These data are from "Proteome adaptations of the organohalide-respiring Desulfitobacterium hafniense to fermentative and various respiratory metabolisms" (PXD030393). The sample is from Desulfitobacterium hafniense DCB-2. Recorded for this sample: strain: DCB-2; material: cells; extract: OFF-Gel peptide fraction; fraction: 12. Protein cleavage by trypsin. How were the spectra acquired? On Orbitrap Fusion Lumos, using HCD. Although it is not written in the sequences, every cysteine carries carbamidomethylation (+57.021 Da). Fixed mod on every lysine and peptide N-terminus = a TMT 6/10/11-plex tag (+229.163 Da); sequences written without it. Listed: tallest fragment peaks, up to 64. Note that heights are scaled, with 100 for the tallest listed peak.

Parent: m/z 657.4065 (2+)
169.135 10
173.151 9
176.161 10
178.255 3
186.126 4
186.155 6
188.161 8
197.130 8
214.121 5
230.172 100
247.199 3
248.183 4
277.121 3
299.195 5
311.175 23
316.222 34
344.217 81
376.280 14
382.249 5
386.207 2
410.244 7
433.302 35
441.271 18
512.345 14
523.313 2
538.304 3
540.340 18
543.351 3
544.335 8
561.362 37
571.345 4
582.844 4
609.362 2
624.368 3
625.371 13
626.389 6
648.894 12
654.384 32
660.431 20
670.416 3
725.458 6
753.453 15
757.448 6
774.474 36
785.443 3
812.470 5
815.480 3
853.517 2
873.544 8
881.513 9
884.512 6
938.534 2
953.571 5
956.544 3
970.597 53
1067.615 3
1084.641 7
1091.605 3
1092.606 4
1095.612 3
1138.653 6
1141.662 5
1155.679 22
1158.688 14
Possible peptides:
1. NPVNVQGK - 99%
Precursor mass error: +8.8 ppm
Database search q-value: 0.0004
From protein: succinate dehydrogenase (Dhaf_0745, B8FW23)
Neutral mass: 1312.798 Da
Order taken from the database: none
Annotated peaks: 169.14 = PV-CO internal; 186.13 = VN-CO internal; 197.13 = PV internal; 214.12 = VN internal; 230.17 = intact tag; 311.18 = PVN internal; 316.22 = a1; 344.22 = b1; 376.28 = y1; 410.24 = PVNV internal; 433.30 = y2; 441.27 = b2; 512.35 = a3; 523.31 = b3-NH3; 538.30 = PVNVQ internal; 540.34 = b3; 543.35 = y3-H2O; 544.34 = y3-NH3; 561.36 = y3; 626.39 = a4; 648.89 = prec-NH3(2+); 654.38 = b4; 660.43 = y4; 725.46 = a5; 753.45 = b5; 757.45 = y5-NH3; 774.47 = y5; 853.52 = a6; 873.54 = y6; 881.51 = b6; 938.53 = b7; 953.57 = y7-NH3; 970.60 = y7